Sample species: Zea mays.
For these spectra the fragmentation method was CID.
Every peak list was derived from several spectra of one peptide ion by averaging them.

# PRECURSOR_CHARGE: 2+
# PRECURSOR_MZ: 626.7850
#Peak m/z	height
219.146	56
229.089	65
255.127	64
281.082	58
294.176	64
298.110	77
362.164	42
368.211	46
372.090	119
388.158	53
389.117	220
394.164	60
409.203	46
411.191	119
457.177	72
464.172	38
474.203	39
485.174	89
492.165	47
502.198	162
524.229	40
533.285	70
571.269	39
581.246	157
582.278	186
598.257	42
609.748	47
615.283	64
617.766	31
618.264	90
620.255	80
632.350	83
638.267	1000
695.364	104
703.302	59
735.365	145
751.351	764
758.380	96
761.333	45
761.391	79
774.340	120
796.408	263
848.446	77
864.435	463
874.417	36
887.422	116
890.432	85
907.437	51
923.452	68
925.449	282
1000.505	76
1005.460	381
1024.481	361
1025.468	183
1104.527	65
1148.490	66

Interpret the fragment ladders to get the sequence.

The precursor is at m/z 626.7850, its charge is 2+, and its neutral mass is 1251.555 Da.

With water plus a proton (19.018) as the starting point, the y ladder from the C-terminus reads:
y2 294.176: +275.158 = maybe F + K; order not shown
y3 409.203: +115.027 = D
y4 524.229: +115.026 = D
y5 581.246: +57.017 = G
y6 638.267: +57.021 = G
y7 751.351: +113.084 = L/I
y8 864.435: +113.084 = L/I
The whole peptide (MH+) lies 388.13 above the last y ion, matching a gap of unknown composition

Take a proton (1.007) as the start and read the b series from the N-terminus:
b2 229.089: +228.082 = maybe M + P, or N + N; order not shown
b? 389.117: +160.028 = maybe C + G; order not shown
b? 502.198: +113.081 = L/I
b? 615.283: +113.085 = L/I

Putting the steps together: [228.082][160.028]LLGGDD[275.158]. This is not a full sequence. Read L as L or I.

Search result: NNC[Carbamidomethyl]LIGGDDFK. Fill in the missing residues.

228.082: NN, 228.086 by calculation
160.028: C[Carbamidomethyl], 160.031 by calculation
275.158: FK, 275.163 by calculation
Its calculated mass is 1251.555 Da, and the precursor gives 1251.555.

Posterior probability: 99%
Annotated peaks: 229.089 (b2), 294.176 (y2), 372.090 (b3-NH3), 388.158 (NC[Carbamidomethyl]L internal), 389.117 (b3), 409.203 (y3), 474.203 (a4), 485.174 (b4-NH3), 502.198 (b4), 524.229 (y4), 581.246 (y5), 598.257 (b5-NH3), 615.283 (b5), 617.766 (precursor-H2O²⁺), 618.264 (precursor-NH3²⁺), 620.255 (y6-H2O), 638.267 (y6), 751.351 (y7), 864.435 (y8)